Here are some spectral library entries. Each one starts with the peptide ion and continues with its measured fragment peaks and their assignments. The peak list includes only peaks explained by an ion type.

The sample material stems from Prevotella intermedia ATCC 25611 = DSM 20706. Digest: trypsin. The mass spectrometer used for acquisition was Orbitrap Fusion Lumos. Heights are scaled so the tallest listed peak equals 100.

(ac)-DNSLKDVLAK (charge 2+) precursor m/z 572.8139
(84.080 24) <immonium K-NH3>
(86.096 65) <immonium L/I>
(129.102 86) <y1-H2O>
(130.086 37) <y1-NH3>
(147.113 67) <y1>
(200.139 15) <y2-H2O>
(201.123 26) <y2-NH3>
(213.160 53) <int. VL>
(218.150 59) <y2>
(272.088 17) <b2>
(331.234 17) <y3>
(341.109 24) <b3-H2O>
(359.120 20) <b3>
(430.303 23) <y4>
(437.275 16) <y8²⁺>
(494.296 24) <y9²⁺>
(527.320 20) <y5-H2O>
(545.330 34) <y5>
(563.810 100) <prec-H2O²⁺>
(673.426 39) <y6>
(697.318 19) <b6-H2O>
(715.328 21) <b6>
(786.510 25) <y7>
(796.383 17) <b7-H2O>
(814.396 28) <b7>
(873.542 34) <y8>
Match confidence: probable

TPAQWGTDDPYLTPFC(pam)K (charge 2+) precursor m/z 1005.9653
(129.102 11) <y1-H2O>
(147.112 13) <y1>
(169.097 19) <int. PA>
(171.112 34) <a2>
(199.107 44) <b2>
(200.102 10) <int. AQ>
(217.133 12) <int. PF-CO>
(233.128 10) <int. PY-CO>
(245.128 19) <int. PF>
(252.134 26) <b3-H2O>
(261.123 11) <int. PY>
(270.145 52) <b3>
(297.156 45) <int. PAQ>
(321.159 47) <y2>
(370.208 12) <a4>
(389.130 9) <int. GTDD>
(398.203 53) <b4>
(419.175 14) <int. PFC(pam)>
(468.228 10) <y3>
(556.287 10) <a5>
(565.280 100) <y4>
(584.283 12) <b5>
(666.328 26) <y5>
(972.404 11) <b9>
(1039.526 39) <y8>
(1427.652 10) <y12>
(1428.651 14) <b13-H2O>
Match confidence: probable

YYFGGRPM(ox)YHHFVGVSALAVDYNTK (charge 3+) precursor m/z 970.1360
(110.071 100) <immonium H>
(129.102 29) <y1-H2O>
(136.075 89) <immonium Y>
(147.112 19) <y1>
(248.160 34) <y2>
(257.139 19) <int. HF-CO>
(285.135 16) <int. HF>
(299.139 61) <a2>
(327.134 24) <b2>
(345.177 17) <y3-NH3>
(362.203 28) <y3>
(525.266 44) <y4>
(640.294 39) <y5>
(713.311 41) <b11²⁺>
(739.362 20) <y6>
(744.346 17) <b6>
(786.845 35) <b12²⁺>
(810.398 22) <y7>
(836.380 25) <b13²⁺>
(864.891 20) <b14²⁺>
(865.392 23) <b14²⁺ M+1>
(923.482 18) <y8>
(948.937 20) <b16-H2O²⁺>
(1081.552 28) <y10>
(1224.557 75) <b10-CH4SO>
(1237.641 28) <y12>
(1288.555 63) <b10>
(1336.709 18) <y13>
Match confidence: probable
Alternative assignments: YYFGGRPMYH(ox)HFVGVSALAVDYNTK, unlikely